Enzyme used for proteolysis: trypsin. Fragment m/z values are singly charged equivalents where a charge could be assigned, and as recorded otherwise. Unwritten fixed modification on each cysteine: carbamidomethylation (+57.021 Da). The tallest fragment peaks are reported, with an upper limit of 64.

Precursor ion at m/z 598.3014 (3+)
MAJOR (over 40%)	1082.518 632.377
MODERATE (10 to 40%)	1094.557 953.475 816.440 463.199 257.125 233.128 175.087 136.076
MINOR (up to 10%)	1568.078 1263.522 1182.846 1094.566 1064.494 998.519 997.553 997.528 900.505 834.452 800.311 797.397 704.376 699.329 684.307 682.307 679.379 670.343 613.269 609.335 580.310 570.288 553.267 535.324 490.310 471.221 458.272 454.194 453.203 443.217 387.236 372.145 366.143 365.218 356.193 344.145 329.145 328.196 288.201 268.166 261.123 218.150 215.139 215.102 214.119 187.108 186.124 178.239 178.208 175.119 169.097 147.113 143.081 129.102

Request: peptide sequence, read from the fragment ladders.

The precursor appears at m/z 598.3014 with charge 3+; its neutral mass is 1791.882 Da.

y series, C-terminal end first, starting from the mass of water plus a proton (19.018):
y1 147.113: +128.095 = K
y2 218.150: +71.037 = A
y3 365.218: +147.068 = F
y5 535.324: +170.106 = possibly A + V, or G + L/I (order not shown)
y6 632.377: +97.053 = P
y 834.452: +202.075 = possibly A + M, or D + S (order not shown)
y 1094.566: +260.114 = possibly L/I + M(+15.99), or P + Y (order not shown)
The whole peptide (MH+) lies 698.32 above the last y ion, matching an unassigned stretch

Reading from the N-terminal end, the b series starts at a proton (1.007):
b2 143.081: +142.074 = perhaps A + A
b3 257.125: +114.044 = N
b4 356.193: +99.068 = V
b5 471.221: +115.028 = D
b6 570.288: +99.067 = V
b7 699.329: +129.041 = E

So far the sequence reads {142.074}NVDVE{260.114}{202.075}P{170.106}FAK, with masses in place of the unread parts.

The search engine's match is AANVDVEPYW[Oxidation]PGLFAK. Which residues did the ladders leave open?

142.074 = AA (calculated 142.074)
260.114 = PY (calculated 260.116)
202.075 = W[Oxidation] (calculated 202.074)
170.106 = GL (calculated 170.106)
Peptide mass: 1791.883 Da (calculated).

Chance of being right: 90%
Explained peaks: 147.113 [y(1) +K] | 218.150 [y(2) +A] | 365.218 [y(3) +F] | 535.324 [y(5) +GL] | 268.166 [y(5)(2+)] | 632.377 [y(6) +P] | 834.452 [y(7) +W[Oxidation]] | 1094.566 [y(9) +PY] | 143.081 [b(2) +AA] | 257.125 [b(3) +N] | 356.193 [b(4) +V] | 471.221 [b(5) +D] | 570.288 [b(6) +V] | 699.329 [b(7) +E] | 129.102 [y(1)-18] | 454.194 [b(5)-17] | 553.267 [b(6)-17] | 682.307 [b(7)-17] | 328.196 [a(4)] | 186.124 [internal NV-28] | 187.108 [internal VD-28] | 214.119 [internal NV] | 215.102 [internal VD] | 233.128 [internal PY-28] | 261.123 [internal PY] | 329.145 [internal NVD] | 344.145 [internal DVE] | 366.143 [internal YW[Oxidation]] | 443.217 [internal VDVE] | 463.199 [internal PYW[Oxidation]] | 136.076 [Y immonium]